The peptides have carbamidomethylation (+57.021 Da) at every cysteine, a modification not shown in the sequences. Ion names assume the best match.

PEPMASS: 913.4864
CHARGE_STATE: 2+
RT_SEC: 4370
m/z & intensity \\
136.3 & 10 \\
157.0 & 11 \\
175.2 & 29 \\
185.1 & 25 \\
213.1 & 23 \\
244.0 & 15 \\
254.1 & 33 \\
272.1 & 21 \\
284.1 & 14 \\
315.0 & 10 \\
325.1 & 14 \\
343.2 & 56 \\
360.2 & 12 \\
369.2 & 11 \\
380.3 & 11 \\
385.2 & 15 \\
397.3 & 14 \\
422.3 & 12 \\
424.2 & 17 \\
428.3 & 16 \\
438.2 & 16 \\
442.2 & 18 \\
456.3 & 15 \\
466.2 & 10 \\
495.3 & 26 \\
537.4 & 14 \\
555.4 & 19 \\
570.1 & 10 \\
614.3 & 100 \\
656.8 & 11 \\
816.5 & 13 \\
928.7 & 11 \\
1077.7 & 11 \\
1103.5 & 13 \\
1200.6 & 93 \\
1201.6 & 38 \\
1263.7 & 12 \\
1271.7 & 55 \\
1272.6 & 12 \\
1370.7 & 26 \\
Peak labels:
175.2  y1+ +R
614.3  y6+
816.5  y8+ +SD
1103.5  y11+ +SAE
1200.6  y12+ +P
1271.7  y13+ +A
1370.7  y14+ +V
272.1  b3+ +ASI
343.2  b4+ +A
456.3  b5+ +I
555.4  b6+ +V
254.1  b3-H2O+
325.1  b4-H2O+
438.2  b5-H2O+
537.4  b6-H2O+
428.3  a5+
1201.6  y12+ iso1
1272.6  y13+ iso1
Putative peptide: ASIAIVAPSAESDPLASAR
Confidence: confident, 98%
Monoisotopic mass: 1824.9581 Da
Precursor error: +0.1 ppm
Share of listed intensity explained: 65%
Bonds covered: 9 of 18
Source protein: Pyridoxamine 5'-phosphate oxidase family protein (MSMEG_6519, A0R6E4)
Location: 89-107
Organism: Mycolicibacterium smegmatis
Observed mass: 1824.958 Da

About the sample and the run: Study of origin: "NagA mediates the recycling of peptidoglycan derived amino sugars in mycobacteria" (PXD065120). Organism of origin: Mycolicibacterium smegmatis. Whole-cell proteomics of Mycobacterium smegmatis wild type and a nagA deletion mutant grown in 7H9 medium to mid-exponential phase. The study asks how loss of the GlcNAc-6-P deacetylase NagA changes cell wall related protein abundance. Recorded for this sample: material: whole cells; medium: Middlebrook 7H9; time: mid-exponential phase (OD600 0.8); genotype: wild type. The protease here was trypsin. Instrument of acquisition: Orbitrap Fusion. Fragment tolerance: 0.5 m/z.